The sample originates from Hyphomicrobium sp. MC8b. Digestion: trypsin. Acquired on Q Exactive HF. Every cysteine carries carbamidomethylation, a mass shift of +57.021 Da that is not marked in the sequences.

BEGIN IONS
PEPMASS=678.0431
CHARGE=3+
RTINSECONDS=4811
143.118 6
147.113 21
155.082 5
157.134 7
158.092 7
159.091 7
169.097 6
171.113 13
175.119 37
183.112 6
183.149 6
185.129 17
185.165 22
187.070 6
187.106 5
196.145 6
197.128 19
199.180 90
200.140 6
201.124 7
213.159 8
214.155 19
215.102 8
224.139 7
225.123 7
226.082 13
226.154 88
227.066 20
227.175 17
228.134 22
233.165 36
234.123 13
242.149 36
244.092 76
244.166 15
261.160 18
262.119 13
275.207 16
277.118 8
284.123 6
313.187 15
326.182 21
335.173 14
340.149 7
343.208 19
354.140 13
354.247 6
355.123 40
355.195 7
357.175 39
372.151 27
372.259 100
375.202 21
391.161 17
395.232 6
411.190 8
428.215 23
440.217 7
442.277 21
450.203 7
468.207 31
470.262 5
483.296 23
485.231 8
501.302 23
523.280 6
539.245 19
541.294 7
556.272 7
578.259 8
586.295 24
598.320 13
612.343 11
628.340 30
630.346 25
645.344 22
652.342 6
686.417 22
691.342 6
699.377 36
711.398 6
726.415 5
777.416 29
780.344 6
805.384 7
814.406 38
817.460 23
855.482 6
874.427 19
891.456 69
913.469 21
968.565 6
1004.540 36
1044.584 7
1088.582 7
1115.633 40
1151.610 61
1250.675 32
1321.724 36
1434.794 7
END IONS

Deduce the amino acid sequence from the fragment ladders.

The precursor at m/z 678.0431, charge 3+, has a neutral mass of 2031.107 Da.

y series read C-terminus first; origin at water plus a proton (19.018):
y1 147.113: +128.095 = K
y2 275.207: +128.094 = K
y3 372.259: +97.052 = P
y4 501.302: +129.043 = E
y5 630.346: +129.044 = E
y6 777.416: +147.070 = F
y7 891.456: +114.040 = N
y8 1004.540: +113.084 = L/I
y9 1151.610: +147.070 = F
y10 1250.675: +99.065 = V
y11 1321.724: +71.049 = A
y12 1434.794: +113.070 = L/I
Last y ion to whole peptide (MH+): 597.32 = an unread stretch

b series | from N-terminus | start H+ (1.007):
b2 227.175: +226.168 = a mass that would fit L/I + L/I
b4 470.262: +243.087 = a gap that fits D + Q, or E + N, or G + W (order open)
b5 598.320: +128.058 = Q
b6 711.398: +113.078 = L/I

Putting the steps together: <226.168><243.087>QLAVFLNFEEPKK. This is not a full sequence. Any L could be I.

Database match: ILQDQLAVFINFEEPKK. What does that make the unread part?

Gap 226.168 -> IL (226.168)
Gap 243.087 -> QD (243.086)
The peptide's calculated mass is 2031.104 Da.

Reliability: firm
Annotated peaks: 147.113 [y1], 275.207 [y2], 372.259 [y3], 501.302 [y4], 630.346 [y5], 777.416 [y6], 891.456 [y7], 1004.540 [y8], 1151.610 [y9], 1250.675 [y10], 1321.724 [y11], 1434.794 [y12], 227.175 [b2], 470.262 [b4], 598.320 [b5], 711.398 [b6], 354.247 [y3-H2O], 483.296 [y4-H2O], 242.149 [y4-H2O 2+], 874.427 [y7-NH3], 199.180 [a2], 355.195 [int EPK], 357.175 [int LQD], 372.151 [int QDQ], 375.202 [int FIN], 391.161 [int NFE], 428.215 [int DQLA], 485.231 [int LQDQ]
Likely interfering peptide: QLANLMGVELLR, 2+, precursor 678.89. Ions: 175.119 [y1], 313.187 [b3], 686.417 [y6], 817.460 [y7], 1044.584 [y9]